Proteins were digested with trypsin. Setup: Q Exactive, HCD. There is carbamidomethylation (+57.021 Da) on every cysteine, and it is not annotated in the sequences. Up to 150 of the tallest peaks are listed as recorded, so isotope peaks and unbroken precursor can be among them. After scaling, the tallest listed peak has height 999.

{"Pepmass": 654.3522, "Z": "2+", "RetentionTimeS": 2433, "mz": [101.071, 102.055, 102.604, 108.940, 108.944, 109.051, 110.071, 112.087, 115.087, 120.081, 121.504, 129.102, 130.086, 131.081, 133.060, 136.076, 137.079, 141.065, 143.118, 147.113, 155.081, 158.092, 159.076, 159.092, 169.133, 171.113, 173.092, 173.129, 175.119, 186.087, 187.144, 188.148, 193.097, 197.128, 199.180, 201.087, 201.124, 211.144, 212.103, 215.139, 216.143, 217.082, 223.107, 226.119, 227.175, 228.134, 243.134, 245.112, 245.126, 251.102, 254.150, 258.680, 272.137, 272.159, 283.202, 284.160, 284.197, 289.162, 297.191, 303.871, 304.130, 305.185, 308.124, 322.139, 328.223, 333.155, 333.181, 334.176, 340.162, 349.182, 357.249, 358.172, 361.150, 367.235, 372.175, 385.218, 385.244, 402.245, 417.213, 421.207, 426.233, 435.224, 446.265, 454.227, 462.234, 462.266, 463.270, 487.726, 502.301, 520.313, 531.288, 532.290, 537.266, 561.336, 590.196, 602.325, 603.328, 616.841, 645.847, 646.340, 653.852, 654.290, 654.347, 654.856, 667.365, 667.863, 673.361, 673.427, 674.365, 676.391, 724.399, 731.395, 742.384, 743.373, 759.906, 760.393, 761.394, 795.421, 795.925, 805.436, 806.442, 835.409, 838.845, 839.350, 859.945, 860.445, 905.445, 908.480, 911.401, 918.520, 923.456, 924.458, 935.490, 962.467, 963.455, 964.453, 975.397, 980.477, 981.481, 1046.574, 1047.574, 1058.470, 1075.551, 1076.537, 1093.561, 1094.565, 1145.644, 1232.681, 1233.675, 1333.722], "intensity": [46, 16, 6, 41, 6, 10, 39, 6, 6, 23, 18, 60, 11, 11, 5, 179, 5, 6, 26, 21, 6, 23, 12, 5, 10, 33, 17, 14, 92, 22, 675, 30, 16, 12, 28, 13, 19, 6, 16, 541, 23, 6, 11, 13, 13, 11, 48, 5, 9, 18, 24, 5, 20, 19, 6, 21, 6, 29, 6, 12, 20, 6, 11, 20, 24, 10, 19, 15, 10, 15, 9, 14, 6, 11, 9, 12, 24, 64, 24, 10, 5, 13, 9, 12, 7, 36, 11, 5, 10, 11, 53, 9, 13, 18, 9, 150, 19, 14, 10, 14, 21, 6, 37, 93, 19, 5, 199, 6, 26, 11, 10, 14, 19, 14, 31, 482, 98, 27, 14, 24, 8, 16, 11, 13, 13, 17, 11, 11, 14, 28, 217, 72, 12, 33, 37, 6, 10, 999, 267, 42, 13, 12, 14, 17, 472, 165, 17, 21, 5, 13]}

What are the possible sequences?
#1 TLIGYSAAELNR [0.99]

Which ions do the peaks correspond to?
102.06,immonium E
112.09,immonium R-NH3
131.08,SA-CO internal
136.08,immonium Y
137.08,immonium Y+i
141.07,SA-H2O internal
143.12,IG-CO internal
158.09,y1-NH3
159.08,SA internal
171.11,IG internal
173.09,AE-CO internal
175.12,y1
187.14,a2
188.15,a2+i
197.13,b2-H2O
199.18,LI-CO internal
201.09,AE internal
215.14,b2
216.14,b2+i
223.11,YS-CO internal
227.18,LI internal
228.13,LN internal
243.13,EL internal
251.10,YS internal
272.14,y2-NH3
284.20,LIG internal
289.16,y2
304.13,YSA-H2O internal
308.12,GYS internal
322.14,YSA internal
328.22,b3
334.18,IGY internal
357.25,a4
367.24,b4-H2O
385.22,y3-NH3
385.24,b4
402.25,y3
421.21,IGYS internal
462.23,y8^2
531.29,y4
532.29,y4+i
602.33,y5
603.33,y5+i
654.35,precursor^2
673.36,y6
674.37,y6+i
742.38,y7-H2O
743.37,y7-NH3
760.39,y7
761.39,y7+i
905.45,y8-H2O
923.46,y8
924.46,y8+i
962.47,y9-H2O
963.46,y9-NH3
964.45,y9-NH3+i
980.48,y9
981.48,y9+i
1075.55,y10-H2O
1076.54,y10-NH3
1093.56,y10
1094.57,y10+i